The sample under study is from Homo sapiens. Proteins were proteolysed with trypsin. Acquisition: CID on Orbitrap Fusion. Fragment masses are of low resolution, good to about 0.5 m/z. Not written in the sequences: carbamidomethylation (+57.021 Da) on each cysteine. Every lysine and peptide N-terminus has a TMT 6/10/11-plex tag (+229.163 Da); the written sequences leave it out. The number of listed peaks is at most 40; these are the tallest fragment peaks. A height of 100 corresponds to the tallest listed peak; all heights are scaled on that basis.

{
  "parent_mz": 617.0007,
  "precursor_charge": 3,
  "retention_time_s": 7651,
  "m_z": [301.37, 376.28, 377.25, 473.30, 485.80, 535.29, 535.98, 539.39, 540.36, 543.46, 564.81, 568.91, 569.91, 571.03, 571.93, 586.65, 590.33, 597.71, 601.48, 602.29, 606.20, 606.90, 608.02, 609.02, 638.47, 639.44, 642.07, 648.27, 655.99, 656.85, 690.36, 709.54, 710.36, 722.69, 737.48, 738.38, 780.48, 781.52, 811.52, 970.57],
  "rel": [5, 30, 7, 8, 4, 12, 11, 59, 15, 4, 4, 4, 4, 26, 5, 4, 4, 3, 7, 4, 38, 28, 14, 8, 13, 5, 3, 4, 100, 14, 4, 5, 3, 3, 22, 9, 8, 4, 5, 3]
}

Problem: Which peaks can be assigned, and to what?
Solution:
ion	m/z
y1	376.28
y2	539.39
y3	638.47
y5	780.48
b6	970.57
b6^2	485.80
b7^2	535.29
b8^2	571.03
b9^2	606.20
b10^2	655.99
b11^2	737.48
y1 13C	377.25
y2 13C	540.36
y3 13C	639.44
y5 13C	781.52

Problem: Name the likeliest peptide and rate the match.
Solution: SDFNNYVAAVYK
Probability correct: 99%

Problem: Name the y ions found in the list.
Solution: y1, y2, y3 and y5.